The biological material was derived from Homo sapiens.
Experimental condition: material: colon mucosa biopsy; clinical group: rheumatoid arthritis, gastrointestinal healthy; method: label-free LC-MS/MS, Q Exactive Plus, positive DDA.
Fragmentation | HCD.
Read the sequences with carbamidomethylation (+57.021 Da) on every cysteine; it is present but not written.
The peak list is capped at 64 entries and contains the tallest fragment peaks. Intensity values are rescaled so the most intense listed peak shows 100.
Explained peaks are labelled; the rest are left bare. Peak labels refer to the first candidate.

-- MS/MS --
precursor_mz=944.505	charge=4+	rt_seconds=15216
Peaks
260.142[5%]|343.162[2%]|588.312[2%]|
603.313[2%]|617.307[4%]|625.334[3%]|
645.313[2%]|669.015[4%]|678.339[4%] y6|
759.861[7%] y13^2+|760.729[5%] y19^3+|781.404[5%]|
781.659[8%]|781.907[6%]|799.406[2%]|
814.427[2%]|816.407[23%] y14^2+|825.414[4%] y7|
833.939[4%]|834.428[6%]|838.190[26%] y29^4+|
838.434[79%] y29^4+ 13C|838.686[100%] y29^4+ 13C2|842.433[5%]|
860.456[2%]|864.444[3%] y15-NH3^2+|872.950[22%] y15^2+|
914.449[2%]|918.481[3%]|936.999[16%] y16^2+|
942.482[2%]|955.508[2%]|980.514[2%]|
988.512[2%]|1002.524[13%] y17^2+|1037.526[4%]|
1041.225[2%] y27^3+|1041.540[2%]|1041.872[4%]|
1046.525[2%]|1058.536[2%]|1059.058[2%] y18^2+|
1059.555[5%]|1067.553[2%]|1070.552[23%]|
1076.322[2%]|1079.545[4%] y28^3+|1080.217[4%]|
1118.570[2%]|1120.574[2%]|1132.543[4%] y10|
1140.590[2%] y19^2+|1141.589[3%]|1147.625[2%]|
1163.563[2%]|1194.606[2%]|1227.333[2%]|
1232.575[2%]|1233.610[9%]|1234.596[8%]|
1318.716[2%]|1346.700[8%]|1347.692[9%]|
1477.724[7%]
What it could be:
  (carb)-ILRLDLAGRDLTDYLMKILTERGYSFTTTAER	high
PTMs: carbamylation on the N-terminus
Monoisotopic mass: 3773.9774 Da
Intensity explained: 63%
Bond coverage: 13 of 31
Stretches of unproven order: I1-R3, L6-D13, T20-R22, G23-S25, T27-R32